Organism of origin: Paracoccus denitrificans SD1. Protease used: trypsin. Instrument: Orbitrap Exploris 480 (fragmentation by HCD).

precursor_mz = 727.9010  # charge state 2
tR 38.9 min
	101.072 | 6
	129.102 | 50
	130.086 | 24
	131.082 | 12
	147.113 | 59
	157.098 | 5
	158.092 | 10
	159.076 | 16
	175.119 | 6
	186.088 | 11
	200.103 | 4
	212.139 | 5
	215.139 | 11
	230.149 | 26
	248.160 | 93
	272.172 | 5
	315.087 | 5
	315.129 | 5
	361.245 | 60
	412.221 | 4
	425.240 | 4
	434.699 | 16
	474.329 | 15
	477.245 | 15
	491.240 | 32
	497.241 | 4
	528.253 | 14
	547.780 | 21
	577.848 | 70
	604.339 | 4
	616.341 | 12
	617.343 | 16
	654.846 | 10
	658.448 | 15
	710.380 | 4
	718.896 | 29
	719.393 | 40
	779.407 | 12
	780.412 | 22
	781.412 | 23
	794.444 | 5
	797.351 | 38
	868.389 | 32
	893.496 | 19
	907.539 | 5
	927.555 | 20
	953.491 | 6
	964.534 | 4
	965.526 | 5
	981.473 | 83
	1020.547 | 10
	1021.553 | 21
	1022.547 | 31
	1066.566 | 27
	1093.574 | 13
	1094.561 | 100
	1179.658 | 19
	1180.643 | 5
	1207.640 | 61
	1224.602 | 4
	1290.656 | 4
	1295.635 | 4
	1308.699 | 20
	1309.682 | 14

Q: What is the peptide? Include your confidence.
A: NADARPGDALILTK (99%)

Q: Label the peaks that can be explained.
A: y1 = 147.113, y2 = 248.160, y3 = 361.245, y4 = 474.329, y6 = 658.448, y9 = 927.555, y11²⁺ = 577.848, b2 = 186.088, b5 = 528.253, b8 = 797.351, b9 = 868.389, b9²⁺ = 434.699, b10 = 981.473, b10²⁺ = 491.240, b11 = 1094.561, b11²⁺ = 547.780, b12 = 1207.640, b13 = 1308.699, b13²⁺ = 654.846, y1-H2O = 129.102, y1-NH3 = 130.086, y2-H2O = 230.149, a2 = 158.092, a11 = 1066.566, precursor-H2O²⁺ = 718.896, precursor-NH3²⁺ = 719.393, LT internal = 215.139

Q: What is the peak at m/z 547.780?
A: At m/z 547.780 the ion is b11²⁺, which denotes the first 11 residues (NADARPGDALI), charge 2+.

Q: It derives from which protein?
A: Selenide, water dikinase (selD, A1B5L3), residues 164 to 177.